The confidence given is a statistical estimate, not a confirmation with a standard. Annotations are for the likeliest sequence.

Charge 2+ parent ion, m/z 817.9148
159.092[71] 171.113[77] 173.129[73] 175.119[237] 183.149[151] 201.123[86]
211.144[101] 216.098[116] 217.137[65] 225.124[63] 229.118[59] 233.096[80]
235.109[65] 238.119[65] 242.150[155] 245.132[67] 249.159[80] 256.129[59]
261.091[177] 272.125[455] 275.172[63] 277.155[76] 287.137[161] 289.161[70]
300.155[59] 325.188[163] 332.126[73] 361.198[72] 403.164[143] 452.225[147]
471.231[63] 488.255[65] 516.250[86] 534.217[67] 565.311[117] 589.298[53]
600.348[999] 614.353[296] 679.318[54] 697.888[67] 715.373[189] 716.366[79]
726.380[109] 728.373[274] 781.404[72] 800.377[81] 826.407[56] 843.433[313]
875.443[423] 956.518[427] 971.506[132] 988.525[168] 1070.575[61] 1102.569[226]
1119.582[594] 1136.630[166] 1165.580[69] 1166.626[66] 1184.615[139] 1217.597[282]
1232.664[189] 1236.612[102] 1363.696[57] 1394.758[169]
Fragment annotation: 175.119 [y1], 600.348 [y5], 715.373 [y6], 843.433 [y7], 956.518 [y8], 1119.582 [y9], 1232.664 [y10], 1363.696 [y11], 272.125 [b3], 403.164 [b4], 516.250 [b5], 679.318 [b6], 826.407 [y7-NH3], 488.255 [a5], 183.149 [int PI-CO], 211.144 [int PI], 216.098 [int NT], 217.137 [int ML-CO], 233.096 [int EM-CO], 242.150 [int LQ], 245.132 [int ML], 249.159 [int LY-CO], 261.091 [int EM], 277.155 [int LY], 325.188 [int PIN], 332.126 [int AEM]
First choice: AAEMLYLQDPINTR (confidence 99%)
Formula: C71H115N19O23S
Calculated mass: 1633.8134 Da
From protein: Signal recognition particle 9 kDa protein (SRP9, Q0N2S0)
Position in protein: 13-26
Observed mass: 1633.815 Da
Residues the ladder does not order: A1-E3, P10-T13

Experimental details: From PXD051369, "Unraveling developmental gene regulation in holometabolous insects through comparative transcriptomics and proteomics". Taxonomy: Bombyx mori. Recorded for this sample: material: whole animal; time: egg, freshly laid (white); stage: egg. Proteins were subjected to digestion with trypsin. Spectra were recorded on Orbitrap Exploris 480 using HCD fragmentation.